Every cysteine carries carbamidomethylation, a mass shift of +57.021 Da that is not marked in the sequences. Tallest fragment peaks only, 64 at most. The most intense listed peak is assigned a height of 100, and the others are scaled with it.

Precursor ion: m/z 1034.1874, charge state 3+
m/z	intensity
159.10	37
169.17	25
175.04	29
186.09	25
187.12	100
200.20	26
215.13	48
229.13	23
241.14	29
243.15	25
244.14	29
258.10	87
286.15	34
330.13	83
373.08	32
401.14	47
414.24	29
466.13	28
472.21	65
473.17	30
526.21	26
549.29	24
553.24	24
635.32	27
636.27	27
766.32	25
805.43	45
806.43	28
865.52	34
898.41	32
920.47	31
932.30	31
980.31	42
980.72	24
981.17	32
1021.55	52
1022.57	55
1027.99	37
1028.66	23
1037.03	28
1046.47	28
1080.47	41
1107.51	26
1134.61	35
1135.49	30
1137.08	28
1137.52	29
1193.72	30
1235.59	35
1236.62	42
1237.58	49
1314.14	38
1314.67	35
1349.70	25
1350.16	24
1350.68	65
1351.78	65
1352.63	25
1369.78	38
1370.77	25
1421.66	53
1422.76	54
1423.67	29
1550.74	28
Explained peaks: y4 553.24; y11 1235.59; y14 3+ +ARL 526.21; y17 2+ +EGT 932.30; y18 2+ +P 980.31; y19 2+ +L 1037.03; y20 2+ +S 1080.47; y21 2+ +L 1137.52; y22 2+ +I 1193.72; b2 +WV 286.15; b3 +Q 414.24; b12-H2O 1349.70; a2 258.10; immonium W 159.10
Candidate sequences:
1) WVQGEDILSLPEGTARLPGDNALDMFQK: strong
Calculated mass: 3099.5335 Da | Bond coverage: 11 of 27 | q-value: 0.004 | Source protein: Polyunsaturated fatty acid lipoxygenase ALOX12 (ALOX12, P18054) | Residues: 99-126 | Organism: Homo sapiens | Measured neutral mass: 3099.540 Da

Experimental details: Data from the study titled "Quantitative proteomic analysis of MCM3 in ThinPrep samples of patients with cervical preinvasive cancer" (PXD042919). Sample from Homo sapiens. Enzymatic digestion was performed using trypsin. The fragment scans are low resolution (about ±0.5 m/z).